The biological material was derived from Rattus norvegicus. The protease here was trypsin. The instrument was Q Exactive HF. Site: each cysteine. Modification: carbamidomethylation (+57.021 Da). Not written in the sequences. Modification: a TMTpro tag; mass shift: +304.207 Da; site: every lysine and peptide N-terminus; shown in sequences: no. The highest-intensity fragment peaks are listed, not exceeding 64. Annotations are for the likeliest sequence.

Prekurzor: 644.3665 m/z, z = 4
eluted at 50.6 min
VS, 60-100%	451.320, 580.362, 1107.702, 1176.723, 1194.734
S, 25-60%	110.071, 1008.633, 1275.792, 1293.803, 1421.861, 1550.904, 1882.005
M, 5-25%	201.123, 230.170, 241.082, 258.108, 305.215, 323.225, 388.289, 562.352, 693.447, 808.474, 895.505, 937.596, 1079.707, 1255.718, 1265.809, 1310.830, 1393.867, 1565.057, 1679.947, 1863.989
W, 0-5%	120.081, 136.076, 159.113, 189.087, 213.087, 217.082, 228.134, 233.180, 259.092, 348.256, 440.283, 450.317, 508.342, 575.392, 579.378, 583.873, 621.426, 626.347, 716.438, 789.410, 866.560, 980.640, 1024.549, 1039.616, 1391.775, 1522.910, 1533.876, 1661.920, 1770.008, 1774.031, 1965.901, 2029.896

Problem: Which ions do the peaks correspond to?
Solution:
451.320: y(1)
580.362: y(2)
693.447: y(3)
808.474: y(4)
895.505: y(5)
1024.549: y(6)
866.560: b(2)
937.596: b(3)
1008.633: b(4)
1107.702: b(5)
1194.734: b(6)
1293.803: b(7)
1421.861: b(8)
1550.904: b(9)
1679.947: b(10)
1882.005: b(12)
562.352: y(2)-18
1176.723: b(6)-18
1275.792: b(7)-18
1533.876: b(9)-17
1863.989: b(12)-18
980.640: a(4)
1079.707: a(5)
1265.809: a(7)
1393.867: a(8)
1522.910: a(9)
189.087: int(ES-28)
217.082: int(ES)
228.134: int(VQ)
241.082: int(EE-18)
258.108: int(QE)
259.092: int(EE)
305.215: whole tag

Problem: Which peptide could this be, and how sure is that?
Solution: KEAAVSVQEESDLEK
Reliability: near certain, 99%

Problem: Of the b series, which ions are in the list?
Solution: b2, b3, b4, b5, b6, b7, b8, b9, b10 and b12.

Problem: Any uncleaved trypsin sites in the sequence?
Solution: The missed-cleavage count is 1, with no cut after K1.

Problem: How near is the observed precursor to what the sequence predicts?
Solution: The calculated m/z comes out at 644.3665, for an error of 0.0 ppm.